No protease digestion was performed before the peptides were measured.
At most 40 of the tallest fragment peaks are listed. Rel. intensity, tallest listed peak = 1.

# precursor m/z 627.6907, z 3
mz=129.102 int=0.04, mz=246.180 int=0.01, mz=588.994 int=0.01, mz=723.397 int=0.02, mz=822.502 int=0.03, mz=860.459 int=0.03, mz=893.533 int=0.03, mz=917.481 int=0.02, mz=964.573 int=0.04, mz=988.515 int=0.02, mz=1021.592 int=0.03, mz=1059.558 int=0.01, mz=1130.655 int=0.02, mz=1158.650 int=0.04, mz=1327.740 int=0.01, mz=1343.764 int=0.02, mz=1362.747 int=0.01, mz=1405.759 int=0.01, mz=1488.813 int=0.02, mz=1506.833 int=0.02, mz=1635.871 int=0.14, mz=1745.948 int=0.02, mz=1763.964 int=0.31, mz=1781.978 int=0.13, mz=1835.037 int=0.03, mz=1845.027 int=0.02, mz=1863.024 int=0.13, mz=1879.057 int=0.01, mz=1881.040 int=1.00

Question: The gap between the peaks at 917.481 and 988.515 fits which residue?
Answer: Observed 71.034, residue mass 71.037, matched to alanine (A).

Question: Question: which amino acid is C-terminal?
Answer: Valine, written V.

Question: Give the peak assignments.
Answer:
246.180 → y2
723.397 → y6
822.502 → b6
860.459 → y7
893.533 → b7
917.481 → y8
964.573 → b8
988.515 → y9
1021.592 → b9
1059.558 → y10
1130.655 → a10
1158.650 → b10
1343.764 → b12
1488.813 → b13-H2O
1506.833 → b13
1635.871 → b14
1745.948 → b15-H2O
1763.964 → b15
1881.040 → precursor

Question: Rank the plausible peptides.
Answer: KRYKFVAAGHGKYEKV
Estimated probability: 99%

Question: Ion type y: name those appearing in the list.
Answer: y2, y6, y7, y8, y9 and y10.

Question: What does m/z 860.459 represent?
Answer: For m/z 860.459, the assignment is y7: the last 7 residues (HGKYEKV), charge 1+.